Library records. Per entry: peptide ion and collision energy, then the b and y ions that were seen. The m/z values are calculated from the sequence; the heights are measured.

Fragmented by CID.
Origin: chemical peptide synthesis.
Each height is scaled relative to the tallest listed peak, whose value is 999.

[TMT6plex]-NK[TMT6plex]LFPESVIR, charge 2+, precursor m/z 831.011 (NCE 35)
288.203 = 58 "y(2)"
344.213 = 87 "b(1)"
387.271 = 29 "y(3)"
424.237 = 14 "y(7)^2"
474.303 = 999 "y(4)"
480.779 = 43 "y(8)^2"
529.842 = 116 "b(5)^2"
594.363 = 304 "b(6)^2"
603.346 = 87 "y(5)"
637.879 = 536 "b(7)^2"
659.408 = 275 "y(9)^2"
687.413 = 420 "b(8)^2"
700.399 = 912 "y(6)"
701.471 = 739 "b(2)"
743.955 = 608 "b(9)^2"
814.555 = 811 "b(3)"
847.467 = 261 "y(7)"
960.551 = 362 "y(8)"
961.624 = 927 "b(4)"
1058.676 = 43 "b(5)"
1187.719 = 970 "b(6)"
1274.751 = 87 "b(7)"
1317.809 = 87 "y(9)"
1373.819 = 101 "b(8)"
1486.903 = 550 "b(9)"

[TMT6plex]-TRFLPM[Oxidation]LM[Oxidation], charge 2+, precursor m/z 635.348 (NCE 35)
496.283 = 333 "b(6)^2"
523.225 = 666 "y(4)"
552.826 = 999 "b(7)^2"
747.471 = 999 "b(4)"

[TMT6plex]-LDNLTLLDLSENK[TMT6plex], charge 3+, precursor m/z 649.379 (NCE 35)
343.254 = 41 "b(1)"
376.276 = 469 "y(1)"
410.242 = 41 "y(5)^2"
458.281 = 20 "b(2)"
467.756 = 41 "y(6)^2"
490.319 = 999 "y(2)"
524.298 = 61 "y(7)^2"
572.324 = 41 "b(3)"
580.840 = 143 "y(8)^2"
619.361 = 673 "y(3)"
631.364 = 408 "y(9)^2"
685.408 = 163 "b(4)"
706.393 = 551 "y(4)"
786.456 = 306 "b(5)"
802.441 = 61 "y(12)^2"
819.477 = 102 "y(5)"
899.540 = 387 "b(6)"
934.504 = 102 "y(6)"
1012.624 = 204 "b(7)"
1047.588 = 20 "y(7)"
1127.651 = 306 "b(8)"
1240.735 = 41 "b(9)"

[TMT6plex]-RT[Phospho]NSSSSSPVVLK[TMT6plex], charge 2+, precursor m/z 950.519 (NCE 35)
376.276 = 759 "y(1)"
386.271 = 180 "b(1)"
436.294 = 10 "y(6)^2"
471.716 = 40 "b(6)^2"
489.360 = 689 "y(2)"
515.232 = 20 "b(7)^2"
558.748 = 20 "b(8)^2"
566.842 = 40 "y(9)^2"
567.285 = 20 "b(2)"
588.428 = 480 "y(3)"
607.274 = 20 "b(9)^2"
610.358 = 10 "y(10)^2"
656.808 = 50 "b(10)^2"
667.380 = 20 "y(11)^2"
681.328 = 80 "b(3)"
687.497 = 80 "y(4)"
706.343 = 140 "b(11)^2"
757.887 = 90 "y(12)^2"
762.885 = 210 "b(12)^2"
768.360 = 80 "b(4)"
784.549 = 999 "y(5)"
855.392 = 140 "b(5)"
871.581 = 869 "y(6)"
958.613 = 160 "y(7)"
1029.456 = 30 "b(7)"
1045.646 = 260 "y(8)"
1116.488 = 70 "b(8)"
1132.677 = 280 "y(9)"
1213.541 = 20 "b(9)"
1219.710 = 190 "y(10)"
1312.610 = 230 "b(10)"
1333.752 = 659 "y(11)"
1411.678 = 330 "b(11)"
1514.766 = 70 "y(12)"
1524.762 = 400 "b(12)"

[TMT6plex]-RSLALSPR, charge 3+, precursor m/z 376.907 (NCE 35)
175.119 = 170 "y(1)"
180.106 = 30 "y(3)^2"
193.639 = 240 "b(1)^2"
237.155 = 210 "b(2)^2"
272.172 = 200 "y(2)"
293.697 = 70 "b(3)^2"
328.708 = 10 "y(6)^2"
329.216 = 210 "b(4)^2"
359.204 = 410 "y(3)"
385.758 = 140 "b(5)^2"
386.271 = 80 "b(1)"
429.274 = 999 "b(6)^2"
472.288 = 509 "y(4)"
473.303 = 140 "b(2)"
477.800 = 150 "b(7)^2"
543.325 = 270 "y(5)"
586.387 = 20 "b(3)"
656.409 = 120 "y(6)"
657.424 = 90 "b(4)"
743.441 = 50 "y(7)"
770.509 = 20 "b(5)"
857.541 = 10 "b(6)"

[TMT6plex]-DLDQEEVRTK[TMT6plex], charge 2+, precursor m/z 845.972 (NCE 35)
345.197 = 150 "b(1)"
376.276 = 70 "y(1)"
431.271 = 40 "y(5)^2"
458.281 = 60 "b(2)"
477.323 = 90 "y(2)"
495.793 = 20 "y(6)^2"
559.822 = 310 "y(7)^2"
573.308 = 739 "b(3)"
607.814 = 30 "b(8)^2"
617.335 = 60 "y(8)^2"
633.424 = 50 "y(3)"
658.338 = 20 "b(9)^2"
673.878 = 999 "y(9)^2"
701.367 = 60 "b(4)"
732.493 = 400 "y(4)"
830.409 = 150 "b(5)"
861.536 = 130 "y(5)"
959.452 = 250 "b(6)"
990.578 = 50 "y(6)"
1058.520 = 60 "b(7)"
1118.637 = 370 "y(7)"
1214.621 = 30 "b(8)"
1233.664 = 60 "y(8)"
1315.669 = 20 "b(9)"
1346.748 = 70 "y(9)"

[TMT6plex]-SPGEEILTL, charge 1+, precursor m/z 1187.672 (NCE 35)
471.276 = 20 "b(3)"
600.319 = 170 "b(4)"
729.362 = 539 "b(5)"
842.446 = 739 "b(6)"
871.477 = 460 "y(8)"
955.530 = 999 "b(7)"
1056.578 = 619 "b(8)"

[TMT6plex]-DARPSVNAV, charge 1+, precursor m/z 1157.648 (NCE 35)
572.335 = 20 "b(3)"
586.320 = 10 "y(6)"
813.458 = 999 "y(8)"
1040.569 = 10 "b(8)"

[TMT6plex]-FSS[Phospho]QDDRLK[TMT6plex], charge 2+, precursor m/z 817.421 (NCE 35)
376.276 = 150 "y(1)"
377.239 = 70 "b(1)"
464.271 = 30 "b(2)"
489.360 = 40 "y(2)"
573.245 = 10 "b(7)^2"
629.306 = 90 "y(8)^2"
631.269 = 20 "b(3)"
645.461 = 260 "y(3)"
759.328 = 999 "b(4)"
760.488 = 280 "y(4)"
874.355 = 110 "b(5)"
875.515 = 40 "y(5)"
989.381 = 120 "b(6)"
1003.573 = 60 "y(6)"
1145.483 = 10 "b(7)"
1257.604 = 20 "y(8)"
1258.567 = 20 "b(8)"

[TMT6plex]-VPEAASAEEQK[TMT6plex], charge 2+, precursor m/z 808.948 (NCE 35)
329.239 = 260 "b(1)"
376.276 = 40 "y(1)"
504.334 = 80 "y(2)"
531.785 = 10 "y(8)^2"
555.334 = 80 "b(3)"
626.371 = 50 "b(4)"
633.377 = 90 "y(3)"
644.833 = 130 "y(10)^2"
697.408 = 50 "b(5)"
762.419 = 60 "y(4)"
784.440 = 40 "b(6)"
833.457 = 70 "y(5)"
855.477 = 20 "b(7)"
920.489 = 130 "y(6)"
984.520 = 60 "b(8)"
991.526 = 90 "y(7)"
1062.563 = 130 "y(8)"
1113.562 = 70 "b(9)"
1191.605 = 20 "y(9)"
1241.621 = 30 "b(10)"
1288.658 = 999 "y(10)"